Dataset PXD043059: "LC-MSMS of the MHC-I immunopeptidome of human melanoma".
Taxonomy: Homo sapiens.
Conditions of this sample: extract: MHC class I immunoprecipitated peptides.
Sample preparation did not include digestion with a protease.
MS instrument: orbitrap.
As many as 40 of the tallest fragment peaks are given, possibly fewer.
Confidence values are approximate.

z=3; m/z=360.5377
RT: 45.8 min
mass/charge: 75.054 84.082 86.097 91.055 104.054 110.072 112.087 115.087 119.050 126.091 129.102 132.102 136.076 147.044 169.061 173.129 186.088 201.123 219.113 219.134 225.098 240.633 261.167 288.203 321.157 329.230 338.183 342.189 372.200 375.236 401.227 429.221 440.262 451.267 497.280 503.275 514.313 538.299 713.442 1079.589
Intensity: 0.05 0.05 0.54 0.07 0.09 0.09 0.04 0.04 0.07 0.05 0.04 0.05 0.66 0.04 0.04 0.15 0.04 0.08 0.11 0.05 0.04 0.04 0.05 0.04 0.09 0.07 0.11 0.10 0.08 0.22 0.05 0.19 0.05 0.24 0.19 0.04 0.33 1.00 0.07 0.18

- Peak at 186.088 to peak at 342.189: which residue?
  Gap: 156.101 | Match: arginine (R) | Residue mass: 156.101

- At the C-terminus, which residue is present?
  The residue is tyrosine (Y).

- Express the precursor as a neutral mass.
  1078.591 Da, which is the difference m/z − 1.00728 multiplied by 3.

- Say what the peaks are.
  y2 +RY 338.183 | y3 +L 451.267 | y4 +S 538.299 | b2 +GQ 186.088 | b3 +R 342.189 | b4 +S 429.221 | y2-NH3 321.157 | y8-NH3^2+ 503.275 | b2-NH3 169.061 | a4 401.227 | p 1079.589 | internal SI-CO 173.129 | internal SI 201.123 | internal QRS 372.200 | L/I immonium 86.097 | R-NH3 immonium 112.087 | Y immonium 136.076

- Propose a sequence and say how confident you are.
  GQRSISLRY
Probability correct: 99%